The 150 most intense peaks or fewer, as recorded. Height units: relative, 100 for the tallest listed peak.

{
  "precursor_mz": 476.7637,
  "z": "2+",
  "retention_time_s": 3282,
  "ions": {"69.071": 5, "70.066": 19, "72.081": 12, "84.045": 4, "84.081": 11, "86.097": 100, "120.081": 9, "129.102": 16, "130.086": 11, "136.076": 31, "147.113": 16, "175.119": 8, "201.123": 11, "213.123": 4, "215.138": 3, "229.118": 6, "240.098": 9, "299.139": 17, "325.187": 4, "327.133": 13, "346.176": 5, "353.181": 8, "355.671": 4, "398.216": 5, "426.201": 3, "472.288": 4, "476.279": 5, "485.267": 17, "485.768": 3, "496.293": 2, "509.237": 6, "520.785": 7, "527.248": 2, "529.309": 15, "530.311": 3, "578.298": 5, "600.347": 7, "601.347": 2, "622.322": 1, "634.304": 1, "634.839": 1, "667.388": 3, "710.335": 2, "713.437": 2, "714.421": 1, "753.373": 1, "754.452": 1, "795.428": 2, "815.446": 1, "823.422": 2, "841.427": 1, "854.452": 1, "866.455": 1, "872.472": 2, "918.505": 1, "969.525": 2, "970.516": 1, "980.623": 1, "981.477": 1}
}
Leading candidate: [-17.0265]-QQLAGPSLR, probability 99%
PTMs: cyclisation to pyroglutamate on the N-terminus; Calculated monoisotopic mass: 951.5138 Da; Precursor error: -1.0 ppm; Explained intensity: 46%; Neutral mass: 951.513 Da
Assigned peaks: y1 at 175.12 | y4 at 472.29 | y5 at 529.31 | y6 at 600.35 | y7 at 713.44 | b2 at 240.10 | b3 at 353.18 | b6 at 578.30 | a1 at 84.05 | a3 at 325.19 | SL internal at 201.12 | P immonium at 70.07 | L/I immonium at 86.10 | y5 isotope at 530.31 | y6 isotope at 601.35
Likely interfering peptide: YYVTIIDAPGHRDFIK, charge 4, m/z 477.76; its peaks: y1 at 147.11 | b2 at 327.13 | b3 at 426.20 | b4 at 527.25 | y7 at 872.47 | y8 at 969.53

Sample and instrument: Sample source (organism): Mus musculus. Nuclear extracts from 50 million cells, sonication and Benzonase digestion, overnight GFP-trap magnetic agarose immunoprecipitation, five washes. The sample: material: nuclear extract; extract: GFP-trap immunoprecipitate. Proteolysis: trypsin. Precursors were fragmented using HCD; instrument: Q Exactive HF-X.